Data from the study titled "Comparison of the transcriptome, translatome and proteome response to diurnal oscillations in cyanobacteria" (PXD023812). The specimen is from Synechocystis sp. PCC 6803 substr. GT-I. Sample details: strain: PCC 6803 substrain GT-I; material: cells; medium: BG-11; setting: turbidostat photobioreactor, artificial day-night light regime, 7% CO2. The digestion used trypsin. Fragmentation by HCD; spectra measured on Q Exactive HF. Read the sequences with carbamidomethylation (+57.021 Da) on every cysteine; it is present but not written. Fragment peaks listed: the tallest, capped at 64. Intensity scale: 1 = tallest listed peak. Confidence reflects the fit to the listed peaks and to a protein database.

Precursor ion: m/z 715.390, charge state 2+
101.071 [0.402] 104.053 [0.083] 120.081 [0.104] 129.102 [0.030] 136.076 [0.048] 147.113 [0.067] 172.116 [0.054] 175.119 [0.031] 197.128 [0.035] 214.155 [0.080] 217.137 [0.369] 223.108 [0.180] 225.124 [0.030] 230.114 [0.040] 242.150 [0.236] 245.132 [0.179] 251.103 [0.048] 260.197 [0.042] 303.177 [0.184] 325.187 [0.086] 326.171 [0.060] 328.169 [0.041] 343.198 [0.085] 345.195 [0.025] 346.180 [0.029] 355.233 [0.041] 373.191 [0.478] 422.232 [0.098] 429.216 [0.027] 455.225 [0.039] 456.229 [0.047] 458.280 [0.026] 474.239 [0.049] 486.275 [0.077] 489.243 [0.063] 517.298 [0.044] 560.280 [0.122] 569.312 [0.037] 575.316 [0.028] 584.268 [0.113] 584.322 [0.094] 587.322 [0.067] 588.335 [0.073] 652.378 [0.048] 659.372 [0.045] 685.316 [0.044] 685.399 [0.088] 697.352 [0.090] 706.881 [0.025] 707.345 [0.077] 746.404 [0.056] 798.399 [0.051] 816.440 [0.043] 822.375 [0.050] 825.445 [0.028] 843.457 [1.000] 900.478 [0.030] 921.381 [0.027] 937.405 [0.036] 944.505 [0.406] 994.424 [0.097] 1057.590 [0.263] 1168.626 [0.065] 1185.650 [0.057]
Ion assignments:
147.113 y1
260.197 y2
517.298 y4
588.335 y5
659.372 y6
746.404 y7
843.457 y8
422.232 y8(2+)
944.505 y9
1057.590 y10
1185.650 y11
245.132 b2
373.191 b3
486.275 b4
587.322 b5
129.102 y1-H2O
825.445 y8-H2O
1168.626 y11-NH3
584.322 y11-H2O(2+)
569.312 b5-H2O
217.137 a2
345.195 a3
458.280 a4
706.881 precursor-NH3(2+)
214.155 internal LQ-CO
230.114 internal SAA
242.150 internal LQ
325.187 internal QLT-H2O
343.198 internal QLT
355.233 internal LQL
455.225 internal PSAAQ
584.268 internal PSAAQE
101.071 imm. Q
104.053 imm. M
Peptide matches:
  MLQLTPSAAQEIK: 99%
Mods: none
Molecular formula: C62H108N16O20S
Calculated mass: 1428.7647 Da
Bonds covered: 10 of 12
From protein: Uncharacterized protein slr1565 (slr1565, P74596)
Protein positions: 1-13
Residues the ladder does not order: M1-L2, Q10-E11